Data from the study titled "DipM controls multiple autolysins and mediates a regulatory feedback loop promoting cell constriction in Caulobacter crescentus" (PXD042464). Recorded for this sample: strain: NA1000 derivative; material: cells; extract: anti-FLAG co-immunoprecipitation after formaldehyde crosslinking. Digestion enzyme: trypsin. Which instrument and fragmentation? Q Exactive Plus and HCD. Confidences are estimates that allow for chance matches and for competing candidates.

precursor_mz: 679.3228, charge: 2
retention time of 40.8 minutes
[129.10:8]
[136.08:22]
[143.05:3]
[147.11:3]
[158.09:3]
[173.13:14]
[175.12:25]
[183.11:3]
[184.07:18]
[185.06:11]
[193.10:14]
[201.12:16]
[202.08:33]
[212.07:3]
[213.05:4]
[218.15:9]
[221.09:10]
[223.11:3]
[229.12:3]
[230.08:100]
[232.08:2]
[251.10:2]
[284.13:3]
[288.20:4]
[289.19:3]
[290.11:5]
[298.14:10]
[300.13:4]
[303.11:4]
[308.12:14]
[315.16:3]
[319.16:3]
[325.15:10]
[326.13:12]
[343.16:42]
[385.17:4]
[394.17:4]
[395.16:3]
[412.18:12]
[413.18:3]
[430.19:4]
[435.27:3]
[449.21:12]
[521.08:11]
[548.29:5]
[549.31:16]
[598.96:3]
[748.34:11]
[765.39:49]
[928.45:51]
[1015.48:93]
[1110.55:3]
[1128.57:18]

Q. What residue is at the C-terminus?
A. Arginine (R).

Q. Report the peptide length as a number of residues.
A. Length: 11 residues.

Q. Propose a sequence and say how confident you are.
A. NDLSYSENFLR
P(correct): 0.99

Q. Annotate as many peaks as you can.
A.
136.08 → imm. Y
158.09 → y1-NH3
173.13 → int. LS-CO
175.12 → y1
183.11 → int. LS-H2O
201.12 → int. LS
202.08 → a2
212.07 → b2-H2O
213.05 → b2-NH3
223.11 → int. SY-CO
229.12 → int. DL
230.08 → b2
251.10 → int. SY
288.20 → y2
315.16 → a3
325.15 → b3-H2O
326.13 → b3-NH3
343.16 → b3
412.18 → b4-H2O
430.19 → b4
435.27 → y3
549.31 → y4
765.39 → y6
928.45 → y7
1015.48 → y8
1110.55 → y9-H2O
1128.57 → y9

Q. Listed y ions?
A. y1, y2, y3, y4, y6, y7, y8 and y9.

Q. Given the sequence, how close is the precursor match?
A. From the calculated m/z, 679.3228, an error of 0.0 ppm follows.

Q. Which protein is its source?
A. Citrate synthase (CCNA_01983, A0A0H3C985), residues 189 to 199.

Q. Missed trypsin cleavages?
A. None.